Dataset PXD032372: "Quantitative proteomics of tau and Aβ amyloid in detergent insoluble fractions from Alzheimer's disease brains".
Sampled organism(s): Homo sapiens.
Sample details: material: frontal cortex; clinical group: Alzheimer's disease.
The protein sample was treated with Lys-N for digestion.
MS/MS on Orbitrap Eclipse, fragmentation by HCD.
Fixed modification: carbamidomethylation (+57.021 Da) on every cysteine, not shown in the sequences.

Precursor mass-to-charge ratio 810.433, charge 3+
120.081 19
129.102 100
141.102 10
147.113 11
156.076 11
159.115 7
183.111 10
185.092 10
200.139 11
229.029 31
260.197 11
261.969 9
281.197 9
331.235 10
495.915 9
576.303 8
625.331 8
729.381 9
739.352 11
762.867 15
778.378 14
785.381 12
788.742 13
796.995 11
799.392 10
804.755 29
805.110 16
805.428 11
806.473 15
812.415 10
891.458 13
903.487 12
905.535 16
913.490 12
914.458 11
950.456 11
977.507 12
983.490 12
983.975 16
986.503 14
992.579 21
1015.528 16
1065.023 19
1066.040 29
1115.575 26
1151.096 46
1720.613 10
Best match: KAVTGYRDPYTGQSVSLFQALK
Confidence in the match: high
Alternatives: none close
Formula: C110H173N29O33
Calculated monoisotopic mass: 2428.2751 Da
Matched intensity: 59%
Cleavages seen: 12 of 21
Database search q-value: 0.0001
Species: Homo sapiens
Fragment annotation: imm(F) (120.081); y1-H2O (129.102); b3-H2O++ (141.102); y1 (147.113); b2-NH3 (183.111); b2 (200.139); y2 (260.197); b3-H2O (281.197); y3 (331.235); b10++ (576.303); b14++ (762.867); precursor-NH3+++ (804.755); y7 (806.473); b15++ (812.415); b8 (891.458); y8 (905.535); b18-NH3++ (977.507); y9 (992.579); y18++ (1015.528); y19++ (1066.040); y20++ (1115.575); y21++ (1151.096)